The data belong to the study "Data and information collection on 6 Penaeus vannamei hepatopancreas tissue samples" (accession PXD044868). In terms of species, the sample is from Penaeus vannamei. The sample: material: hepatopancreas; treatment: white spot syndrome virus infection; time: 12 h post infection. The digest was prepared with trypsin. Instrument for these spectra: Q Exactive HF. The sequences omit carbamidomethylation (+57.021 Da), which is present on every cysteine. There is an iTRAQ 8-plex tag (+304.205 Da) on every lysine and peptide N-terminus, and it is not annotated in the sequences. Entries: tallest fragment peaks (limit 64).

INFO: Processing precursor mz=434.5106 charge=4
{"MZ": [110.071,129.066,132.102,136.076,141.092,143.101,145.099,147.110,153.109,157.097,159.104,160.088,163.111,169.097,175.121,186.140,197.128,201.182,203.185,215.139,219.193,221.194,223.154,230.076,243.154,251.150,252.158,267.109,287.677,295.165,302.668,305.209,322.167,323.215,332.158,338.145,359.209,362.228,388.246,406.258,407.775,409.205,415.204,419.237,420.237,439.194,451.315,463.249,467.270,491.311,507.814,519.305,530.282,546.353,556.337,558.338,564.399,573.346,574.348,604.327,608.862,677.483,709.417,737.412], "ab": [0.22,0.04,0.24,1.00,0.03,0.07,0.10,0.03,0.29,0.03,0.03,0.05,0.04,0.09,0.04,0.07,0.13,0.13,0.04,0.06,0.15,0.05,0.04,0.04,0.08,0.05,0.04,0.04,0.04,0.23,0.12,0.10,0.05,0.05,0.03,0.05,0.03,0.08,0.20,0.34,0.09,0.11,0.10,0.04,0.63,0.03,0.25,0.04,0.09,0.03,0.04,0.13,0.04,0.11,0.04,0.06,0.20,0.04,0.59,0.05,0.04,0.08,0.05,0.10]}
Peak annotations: [(451.32, "y1"), (564.40, "y2"), (677.48, "y3"), (407.78, "y4(2+)"), (507.81, "y6(2+)"), (558.34, "y7(2+)"), (608.86, "y8(2+)"), (420.24, "b1"), (519.31, "b2"), (491.31, "a2"), (338.15, "AEH internal"), (439.19, "TAEH internal"), (110.07, "Imm-H"), (305.21, "whole tag")]
Sequence: DVTTAEHLLK (very strong, 99%)
PTMs: only the fixed ones | Molecular formula: C63[13C]14H131N19[15N]2O23 | Theoretical neutral mass: 1734.0137 Da | Precursor error: -0.2 ppm | Share of listed intensity explained: 26% | Backbone bonds with an ion: 8 of 9 | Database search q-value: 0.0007 | Order not shown by the fragments: A5-E6